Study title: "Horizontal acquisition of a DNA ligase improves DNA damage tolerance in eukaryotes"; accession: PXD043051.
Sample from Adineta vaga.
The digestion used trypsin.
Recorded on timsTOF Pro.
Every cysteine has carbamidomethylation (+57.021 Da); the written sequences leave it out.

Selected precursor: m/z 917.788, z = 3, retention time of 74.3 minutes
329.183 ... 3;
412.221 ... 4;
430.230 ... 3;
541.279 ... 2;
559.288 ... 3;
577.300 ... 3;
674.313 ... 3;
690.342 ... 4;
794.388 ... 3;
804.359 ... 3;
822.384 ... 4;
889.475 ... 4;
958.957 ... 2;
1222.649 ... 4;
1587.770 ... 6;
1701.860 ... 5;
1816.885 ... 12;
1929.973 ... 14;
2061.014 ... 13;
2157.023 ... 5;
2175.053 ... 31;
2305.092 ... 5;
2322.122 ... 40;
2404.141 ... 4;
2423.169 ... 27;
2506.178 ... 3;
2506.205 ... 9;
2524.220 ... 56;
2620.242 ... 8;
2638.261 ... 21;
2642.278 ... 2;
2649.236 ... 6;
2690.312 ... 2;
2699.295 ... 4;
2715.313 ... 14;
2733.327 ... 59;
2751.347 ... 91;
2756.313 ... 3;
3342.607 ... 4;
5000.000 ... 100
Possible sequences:
- INTTFNMIDLNHDGYIAKDEWLK (low, 50%)
- INTTFNMIDLNHDGYIAKDEWIK (low, 50%)
Measured neutral mass: 2750.342 Da
Explained peaks (first sequence): b3 (329.183); b4-H2O (412.221); b4 (430.230); b5-H2O (559.288); b5 (577.300); b6-NH3 (674.313); y5 (690.342); a7 (794.388); b7 (822.384); y7 (889.475); y10 (1222.649); y14 (1701.860); y15 (1816.885); y16 (1929.973); y17 (2061.014); y18 (2175.053); y19-NH3 (2305.092); y19 (2322.122); y20 (2423.169); y21-H2O (2506.205); y21 (2524.220); y22-H2O (2620.242); y22 (2638.261); precursor (2751.347)